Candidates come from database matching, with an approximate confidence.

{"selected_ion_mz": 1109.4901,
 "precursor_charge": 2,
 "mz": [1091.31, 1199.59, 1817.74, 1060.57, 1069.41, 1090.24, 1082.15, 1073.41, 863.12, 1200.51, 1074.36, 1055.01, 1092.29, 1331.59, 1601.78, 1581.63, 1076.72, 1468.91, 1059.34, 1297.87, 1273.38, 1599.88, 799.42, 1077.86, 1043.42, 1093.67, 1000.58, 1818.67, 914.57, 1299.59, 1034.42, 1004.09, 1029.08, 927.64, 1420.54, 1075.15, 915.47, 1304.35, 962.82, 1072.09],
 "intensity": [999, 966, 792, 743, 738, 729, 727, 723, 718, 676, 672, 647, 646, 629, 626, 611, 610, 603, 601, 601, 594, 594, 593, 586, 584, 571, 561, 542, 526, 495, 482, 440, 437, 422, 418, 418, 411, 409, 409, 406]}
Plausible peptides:
1. GMM(+15.99)EEYYVGDIDPSTIPER: about even
2. GM(+15.99)MEEYYVGDIDPSTIPER: about even
Protein: Cytochrome b5 heme-binding domain-containing protein (KP509_26G014600, A0A8T2RKL3)
Location: 72-90
Neutral mass: 2216.966 Da
Ion assignments, taking the likeliest candidate: 799.42 [y7]; 914.57 [y8 +D]; 1199.59 [y11 +GDI]; 1304.35 [b11]; 1817.74 [b16]; 1200.51 [y11 13C]; 1818.67 [b16 13C]

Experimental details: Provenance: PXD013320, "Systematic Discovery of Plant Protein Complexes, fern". The sample was taken from Ceratopteris richardii. Sample details: run type: fraction series; material: frond extract; extract: native extract, size exclusion chromatography. The protease here was trypsin. Acquisition was done on Orbitrap Fusion. Fragments were measured at unit resolution, so match them within 0.5 m/z.